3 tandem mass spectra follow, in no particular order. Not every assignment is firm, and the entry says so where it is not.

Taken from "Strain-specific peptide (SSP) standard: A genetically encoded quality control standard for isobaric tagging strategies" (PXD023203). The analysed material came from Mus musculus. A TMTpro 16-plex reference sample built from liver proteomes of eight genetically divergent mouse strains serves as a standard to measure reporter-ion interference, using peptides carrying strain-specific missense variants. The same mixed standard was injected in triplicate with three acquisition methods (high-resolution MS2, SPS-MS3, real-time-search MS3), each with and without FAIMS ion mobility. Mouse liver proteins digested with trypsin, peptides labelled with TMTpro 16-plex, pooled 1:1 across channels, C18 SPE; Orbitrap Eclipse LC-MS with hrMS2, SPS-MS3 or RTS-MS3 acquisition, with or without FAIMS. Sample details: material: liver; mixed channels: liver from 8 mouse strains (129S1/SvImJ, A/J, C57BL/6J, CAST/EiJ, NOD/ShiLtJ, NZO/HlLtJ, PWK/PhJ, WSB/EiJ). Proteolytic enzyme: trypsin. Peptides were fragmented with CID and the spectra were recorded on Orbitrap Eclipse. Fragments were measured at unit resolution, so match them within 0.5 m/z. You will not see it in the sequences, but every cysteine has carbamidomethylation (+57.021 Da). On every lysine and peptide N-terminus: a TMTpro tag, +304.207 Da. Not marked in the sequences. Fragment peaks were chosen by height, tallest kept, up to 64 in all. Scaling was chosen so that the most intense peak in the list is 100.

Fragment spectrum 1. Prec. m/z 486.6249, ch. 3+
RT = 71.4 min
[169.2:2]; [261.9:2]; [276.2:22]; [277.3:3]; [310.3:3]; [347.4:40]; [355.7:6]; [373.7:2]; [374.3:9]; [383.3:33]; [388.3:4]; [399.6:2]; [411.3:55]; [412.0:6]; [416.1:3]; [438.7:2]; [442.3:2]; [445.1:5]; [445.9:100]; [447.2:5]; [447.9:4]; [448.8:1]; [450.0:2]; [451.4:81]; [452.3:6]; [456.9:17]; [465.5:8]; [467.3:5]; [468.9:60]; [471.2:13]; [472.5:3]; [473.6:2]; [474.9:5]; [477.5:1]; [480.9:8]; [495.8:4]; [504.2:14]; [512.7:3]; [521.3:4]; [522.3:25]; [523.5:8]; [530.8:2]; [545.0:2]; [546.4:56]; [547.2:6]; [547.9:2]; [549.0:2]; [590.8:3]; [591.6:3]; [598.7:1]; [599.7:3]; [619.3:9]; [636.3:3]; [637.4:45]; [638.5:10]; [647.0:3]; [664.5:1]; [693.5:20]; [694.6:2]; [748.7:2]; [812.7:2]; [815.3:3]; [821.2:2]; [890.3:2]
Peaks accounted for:
mz,ion
347.4,y4^2+
374.3,b4-H2O^2+
383.3,b4^2+
451.4,y1
452.3,y1 isotope
468.9,b6^2+
504.2,b7^2+
522.3,y2
523.5,y2 isotope
619.3,y3-NH3
636.3,y3
693.5,y4
694.6,y4 isotope
Sequences that fit:
#1 LEAFGNAK, probability 99%
Precursor mass error: -0.4 ppm
Backbone bonds with an ion: 4 of 7
Observed mass: 1456.853 Da
Termini: one end was not made by the enzyme

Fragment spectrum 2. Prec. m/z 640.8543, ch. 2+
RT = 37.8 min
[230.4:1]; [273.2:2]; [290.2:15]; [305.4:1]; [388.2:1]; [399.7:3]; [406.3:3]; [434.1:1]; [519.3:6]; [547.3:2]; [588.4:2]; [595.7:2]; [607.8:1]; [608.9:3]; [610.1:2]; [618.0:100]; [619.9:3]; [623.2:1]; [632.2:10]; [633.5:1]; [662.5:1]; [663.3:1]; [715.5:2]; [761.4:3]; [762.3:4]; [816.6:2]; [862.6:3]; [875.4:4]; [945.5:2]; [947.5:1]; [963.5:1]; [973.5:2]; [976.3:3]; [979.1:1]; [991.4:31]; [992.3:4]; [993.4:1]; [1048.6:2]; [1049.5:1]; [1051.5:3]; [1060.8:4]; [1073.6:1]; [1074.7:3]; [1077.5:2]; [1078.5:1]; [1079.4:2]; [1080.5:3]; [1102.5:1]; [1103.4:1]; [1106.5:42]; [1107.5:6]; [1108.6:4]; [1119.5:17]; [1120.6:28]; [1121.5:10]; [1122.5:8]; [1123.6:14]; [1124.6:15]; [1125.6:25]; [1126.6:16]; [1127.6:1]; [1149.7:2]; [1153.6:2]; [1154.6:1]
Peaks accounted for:
mz,ion
273.2,y2-NH3
290.2,y2
406.3,b1
519.3,b2
761.4,b4
762.3,y6
862.6,b5
875.4,y7
973.5,b6-H2O
991.4,b6
992.3,b6 isotope
1106.5,b7
1107.5,b7 isotope
Sequences that fit:
#1 TILT[Formyl]TEDR, probability 50%
#2 TILTT[Formyl]EDR, probability 40%
The fragments leave the site open.
Observed mass: 1279.694 Da

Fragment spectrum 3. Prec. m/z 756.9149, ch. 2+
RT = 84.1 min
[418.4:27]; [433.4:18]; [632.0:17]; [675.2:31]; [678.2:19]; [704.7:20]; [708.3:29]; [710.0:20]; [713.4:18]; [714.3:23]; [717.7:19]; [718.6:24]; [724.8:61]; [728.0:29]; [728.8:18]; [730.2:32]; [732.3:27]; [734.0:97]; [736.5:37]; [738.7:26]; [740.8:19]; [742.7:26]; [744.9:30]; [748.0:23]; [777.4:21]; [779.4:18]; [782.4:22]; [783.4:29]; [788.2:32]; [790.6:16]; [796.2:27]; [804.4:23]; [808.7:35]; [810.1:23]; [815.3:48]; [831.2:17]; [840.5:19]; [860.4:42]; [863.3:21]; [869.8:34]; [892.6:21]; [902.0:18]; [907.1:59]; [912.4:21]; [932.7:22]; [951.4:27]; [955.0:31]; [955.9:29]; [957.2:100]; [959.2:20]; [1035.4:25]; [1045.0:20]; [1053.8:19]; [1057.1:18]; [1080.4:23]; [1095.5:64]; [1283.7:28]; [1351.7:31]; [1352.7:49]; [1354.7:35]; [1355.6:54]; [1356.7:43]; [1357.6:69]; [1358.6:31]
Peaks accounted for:
mz,ion
675.2,b4
724.8,y5
748.0,prec-H2O^2+
788.2,b5
951.4,y7 or b6
1080.4,b7
1095.5,y9
Sequences that fit:
#1 ISGLIYEET[Formyl]R, probability 25%
Observed mass: 1511.815 Da